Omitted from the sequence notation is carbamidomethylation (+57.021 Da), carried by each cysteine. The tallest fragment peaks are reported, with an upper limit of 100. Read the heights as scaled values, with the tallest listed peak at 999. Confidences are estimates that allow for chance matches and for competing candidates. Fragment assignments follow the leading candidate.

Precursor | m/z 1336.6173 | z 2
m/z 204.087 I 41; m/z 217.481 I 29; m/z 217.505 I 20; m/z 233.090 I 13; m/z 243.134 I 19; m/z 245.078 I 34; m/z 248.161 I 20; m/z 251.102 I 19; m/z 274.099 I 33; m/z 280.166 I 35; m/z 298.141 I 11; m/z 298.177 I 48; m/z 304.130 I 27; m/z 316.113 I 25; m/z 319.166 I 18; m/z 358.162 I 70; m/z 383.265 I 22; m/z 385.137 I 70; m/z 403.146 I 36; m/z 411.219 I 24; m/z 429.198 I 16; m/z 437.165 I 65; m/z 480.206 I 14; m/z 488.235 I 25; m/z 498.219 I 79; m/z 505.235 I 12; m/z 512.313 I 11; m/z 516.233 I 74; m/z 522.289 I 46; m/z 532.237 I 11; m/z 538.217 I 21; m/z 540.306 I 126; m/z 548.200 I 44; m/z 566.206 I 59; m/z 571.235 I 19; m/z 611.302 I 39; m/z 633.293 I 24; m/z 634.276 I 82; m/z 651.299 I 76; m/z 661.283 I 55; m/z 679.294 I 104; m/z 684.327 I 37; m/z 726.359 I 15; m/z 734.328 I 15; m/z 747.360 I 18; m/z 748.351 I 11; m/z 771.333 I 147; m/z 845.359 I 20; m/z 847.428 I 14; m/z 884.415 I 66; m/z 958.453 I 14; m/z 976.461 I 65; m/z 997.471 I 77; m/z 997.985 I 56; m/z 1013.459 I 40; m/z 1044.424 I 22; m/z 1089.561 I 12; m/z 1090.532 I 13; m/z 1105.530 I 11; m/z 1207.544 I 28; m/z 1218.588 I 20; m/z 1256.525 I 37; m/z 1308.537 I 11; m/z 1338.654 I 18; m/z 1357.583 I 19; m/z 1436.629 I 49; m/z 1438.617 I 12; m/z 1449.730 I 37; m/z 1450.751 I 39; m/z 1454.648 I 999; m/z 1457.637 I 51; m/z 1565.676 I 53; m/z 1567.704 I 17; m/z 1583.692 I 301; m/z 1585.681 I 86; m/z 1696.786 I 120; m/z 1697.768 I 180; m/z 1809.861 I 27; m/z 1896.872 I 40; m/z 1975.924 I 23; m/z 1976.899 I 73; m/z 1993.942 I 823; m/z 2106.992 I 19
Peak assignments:
233.09 b2-H2O
243.13 internal EL
245.08 internal DE
248.16 y2
251.10 b2
280.17 internal LPS-H2O
298.18 internal LPS
304.13 b3-H2O
316.11 internal ADE
358.16 internal DEL
403.15 internal SADE
411.22 y3
429.20 internal ADEL
437.17 b4
538.22 a5
540.31 internal PSLLE
548.20 b5-H2O
566.21 b5
571.24 internal PTNEE
611.30 y5
651.30 a6
661.28 b6-H2O
679.29 b6
771.33 y6
845.36 b8-H2O
884.42 y7
958.45 b9-H2O
976.46 b9
997.47 y17^2+
1013.46 y8
1089.56 b10
1218.59 b11
1256.53 y10
1357.58 y11
1436.63 y12-H2O
1454.65 y12
1565.68 y13-H2O
1583.69 y13
1696.79 y14
1809.86 y15
1896.87 y16
1975.92 y17-H2O
1976.90 y17-NH3
1993.94 y17
2106.99 y18
Call: YSADELPSLLEPTNEEICAEYTK - 0.99
Modifications: only the fixed ones; Precursor mass error: -0.4 ppm; Matched intensity: 75%; Bond coverage: 17 of 22; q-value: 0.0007; Species: Danio rerio; Neutral mass: 2671.220 Da; Stretches of unproven order: Y1-S2, A3-D4, N14-E15, A19-E20, T22-K23

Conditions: Species of origin: Danio rerio. The sample was digested using trypsin. MS instrument: Q Exactive HF. Where isotope peaks gave a fragment's charge, it was converted to its singly charged m/z.